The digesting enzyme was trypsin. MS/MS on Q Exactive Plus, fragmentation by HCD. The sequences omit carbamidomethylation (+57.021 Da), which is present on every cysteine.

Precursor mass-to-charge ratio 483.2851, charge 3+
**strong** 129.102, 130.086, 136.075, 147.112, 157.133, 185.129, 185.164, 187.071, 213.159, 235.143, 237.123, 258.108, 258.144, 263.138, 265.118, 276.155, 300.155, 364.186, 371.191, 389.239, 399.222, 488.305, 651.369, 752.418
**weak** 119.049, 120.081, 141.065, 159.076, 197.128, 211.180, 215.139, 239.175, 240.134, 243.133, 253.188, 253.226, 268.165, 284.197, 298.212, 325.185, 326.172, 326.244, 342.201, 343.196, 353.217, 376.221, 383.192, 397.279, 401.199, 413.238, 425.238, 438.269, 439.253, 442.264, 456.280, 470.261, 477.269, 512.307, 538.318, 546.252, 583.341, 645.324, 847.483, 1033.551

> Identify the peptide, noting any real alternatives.
LVLADALTYVIEK
Probability: 0.99

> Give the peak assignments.
m/z 129.102: y1-H2O
m/z 130.086: y1-NH3
m/z 136.075: imm. Y
m/z 147.112: y1
m/z 157.133: int LA-CO
m/z 159.076: int AD-CO
m/z 185.129: int LA
m/z 185.164: a2
m/z 187.071: int AD
m/z 197.128: int LT-H2O
m/z 213.159: b2
m/z 215.139: int LT
m/z 235.143: int YV-CO
m/z 237.123: int TY-CO
m/z 243.133: int IE
m/z 258.108: int ADA
m/z 258.144: y2-H2O
m/z 263.138: int YV
m/z 265.118: int TY
m/z 276.155: y2
m/z 284.197: int VLA
m/z 300.155: int LAD
m/z 326.244: b3
m/z 342.201: int VIE
m/z 364.186: int TYV
m/z 371.191: int LADA
m/z 376.221: int YVI
m/z 389.239: y3
m/z 397.279: b4
m/z 399.222: int VLAD
m/z 401.199: int DALT
m/z 477.269: int LTYV
m/z 488.305: y4
m/z 512.307: b5
m/z 583.341: b6
m/z 651.369: y5
m/z 752.418: y6
m/z 847.483: y7-H2O
m/z 1033.551: y9-H2O

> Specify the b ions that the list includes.
b2, b3, b4, b5 and b6.